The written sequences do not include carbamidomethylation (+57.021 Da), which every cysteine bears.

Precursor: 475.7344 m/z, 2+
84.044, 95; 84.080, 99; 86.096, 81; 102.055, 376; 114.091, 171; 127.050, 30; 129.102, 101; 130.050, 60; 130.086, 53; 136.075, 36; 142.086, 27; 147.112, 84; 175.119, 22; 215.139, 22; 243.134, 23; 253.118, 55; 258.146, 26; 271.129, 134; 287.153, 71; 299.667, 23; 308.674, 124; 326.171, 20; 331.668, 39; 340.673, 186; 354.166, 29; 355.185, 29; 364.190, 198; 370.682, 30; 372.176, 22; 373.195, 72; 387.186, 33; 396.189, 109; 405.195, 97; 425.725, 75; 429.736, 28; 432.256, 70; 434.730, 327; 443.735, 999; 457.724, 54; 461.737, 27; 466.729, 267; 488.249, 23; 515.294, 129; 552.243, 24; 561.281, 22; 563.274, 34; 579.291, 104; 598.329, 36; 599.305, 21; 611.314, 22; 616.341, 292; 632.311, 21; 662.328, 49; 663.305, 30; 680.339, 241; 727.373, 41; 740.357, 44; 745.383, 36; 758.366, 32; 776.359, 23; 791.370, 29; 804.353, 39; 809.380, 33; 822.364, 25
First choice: [Formyl]-IETM[Oxidation]REK [fair]
Measured neutral mass: 949.454 Da
Annotated peaks: y_1 at 147.11, y_3 at 432.26, y_4 at 579.29, y_5 at 680.34, y_5^2 at 340.67, y_6 at 809.38, y_6^2 at 405.20, b_1 at 142.09, b_2 at 271.13, b_3 at 372.18, b_6 at 804.35, y_1-18 at 129.10, y_1-17 at 130.09, y_2-18 at 258.15, y_4-64 at 515.29, y_4-18 at 561.28, y_5-64 at 616.34, y_5-18 at 662.33, y_5-64^2 at 308.67, y_5-18^2 at 331.67, y_6-64 at 745.38, y_6-18 at 791.37, y_6-64^2 at 373.20, y_6-18^2 at 396.19, b_2-18 at 253.12, b_3-18 at 354.17, b_5-64 at 611.31, b_6-64 at 740.36, a_1 at 114.09, a_2 at 243.13, a_6 at 776.36, precursor-64^2 at 443.74, precursor-18^2 at 466.73, imm. E-18 at 84.04, imm. K-17 at 84.08, imm. L/I at 86.10, imm. E at 102.06

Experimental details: Species sampled: Mus musculus. enzyme=trypsin. Setup: Orbitrap Eclipse, HCD.